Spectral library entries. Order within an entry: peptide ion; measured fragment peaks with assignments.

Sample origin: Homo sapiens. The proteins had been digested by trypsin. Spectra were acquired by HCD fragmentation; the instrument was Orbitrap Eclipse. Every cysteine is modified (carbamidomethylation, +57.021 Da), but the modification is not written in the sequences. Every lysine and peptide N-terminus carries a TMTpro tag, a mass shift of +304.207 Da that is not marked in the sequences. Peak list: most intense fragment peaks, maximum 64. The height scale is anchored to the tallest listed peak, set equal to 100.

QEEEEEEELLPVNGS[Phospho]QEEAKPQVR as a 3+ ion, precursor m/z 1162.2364
138.055 | 24
168.065 | 9
169.133 | 19 internal PV-CO
175.118 | 25 y1
181.614 | 53
197.128 | 10 internal PV
204.086 | 10
213.086 | 9
226.118 | 15 internal PQ
230.170 | 22
231.097 | 11 internal EE-CO
241.081 | 61 internal EE-H2O
259.092 | 73 internal EE
305.214 | 30 tag ion
311.171 | 11 internal PVN
352.113 | 16
370.123 | 33 internal EEE-H2O
388.134 | 26 internal EEE
388.287 | 21
405.277 | 12 a1
410.703 | 13
433.272 | 59 b1
475.225 | 21
482.272 | 15 y4-NH3
499.166 | 11
499.298 | 100 y4
501.822 | 11 y6²⁺
517.177 | 8 internal EEEE
534.320 | 9 a2
539.746 | 9
562.315 | 47 b2
663.363 | 10 a3
691.357 | 80 b3
757.913 | 8 y11-H3PO4²⁺
758.416 | 9 y11-H3PO4²⁺ iso1
792.405 | 12 a4
802.389 | 8 b4-H2O
814.936 | 12 y12-H3PO4²⁺
815.438 | 17 y12-H3PO4²⁺ iso1
820.399 | 94 b4
904.486 | 10
912.997 | 30 y14-H3PO4²⁺
913.497 | 40 y14-H3PO4²⁺ iso1
921.446 | 11 a5
931.599 | 13 y5
949.441 | 92 b5
1002.636 | 26 y6
1060.470 | 8 b6-H2O
1078.483 | 64 b6
1131.677 | 16 y7
1179.530 | 9 a7
1207.526 | 57 b7
1260.720 | 9 y8
1308.574 | 13 a8
1318.557 | 11 b8-H2O
1326.693 | 10
1336.568 | 100 b8
1449.653 | 34 b9
1514.823 | 18 y11-H3PO4
1562.736 | 12 b10
1628.862 | 16 y12-H3PO4
1669.864 | 14
1808.960 | 9
1824.982 | 34 y14-H3PO4
Match confidence: 0.99